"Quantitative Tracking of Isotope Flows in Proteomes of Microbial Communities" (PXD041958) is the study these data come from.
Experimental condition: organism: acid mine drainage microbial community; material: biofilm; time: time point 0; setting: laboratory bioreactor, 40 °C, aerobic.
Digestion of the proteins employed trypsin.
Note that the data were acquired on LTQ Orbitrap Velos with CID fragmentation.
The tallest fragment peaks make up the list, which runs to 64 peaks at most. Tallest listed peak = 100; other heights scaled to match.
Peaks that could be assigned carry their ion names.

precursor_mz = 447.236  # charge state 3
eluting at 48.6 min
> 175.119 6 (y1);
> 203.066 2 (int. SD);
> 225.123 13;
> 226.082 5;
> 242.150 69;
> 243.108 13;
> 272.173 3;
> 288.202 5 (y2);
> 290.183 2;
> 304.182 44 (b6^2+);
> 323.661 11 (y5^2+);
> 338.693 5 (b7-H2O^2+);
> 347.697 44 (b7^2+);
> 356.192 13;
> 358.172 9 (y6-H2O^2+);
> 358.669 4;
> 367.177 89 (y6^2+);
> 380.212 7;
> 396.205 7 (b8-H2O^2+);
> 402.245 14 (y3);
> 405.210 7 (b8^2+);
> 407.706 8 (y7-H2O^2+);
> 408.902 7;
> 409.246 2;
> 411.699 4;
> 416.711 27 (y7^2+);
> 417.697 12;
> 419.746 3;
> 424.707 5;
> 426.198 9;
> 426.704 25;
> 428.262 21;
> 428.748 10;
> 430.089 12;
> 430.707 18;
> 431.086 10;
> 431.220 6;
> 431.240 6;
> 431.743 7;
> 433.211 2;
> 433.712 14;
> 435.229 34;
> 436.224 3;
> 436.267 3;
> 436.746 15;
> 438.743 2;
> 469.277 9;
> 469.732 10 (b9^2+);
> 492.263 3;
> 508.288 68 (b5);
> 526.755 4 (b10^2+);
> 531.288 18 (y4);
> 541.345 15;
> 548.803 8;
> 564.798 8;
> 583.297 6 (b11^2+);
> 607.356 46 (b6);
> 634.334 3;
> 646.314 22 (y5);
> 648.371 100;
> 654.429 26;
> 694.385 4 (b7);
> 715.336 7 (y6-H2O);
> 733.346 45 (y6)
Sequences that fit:
1. HTIGVVSDENLR	0.99
PTMs: none; Chemical formula: C56H94N18O20; Share of listed intensity explained: 49%; Backbone bonds with an ion: 7 of 11; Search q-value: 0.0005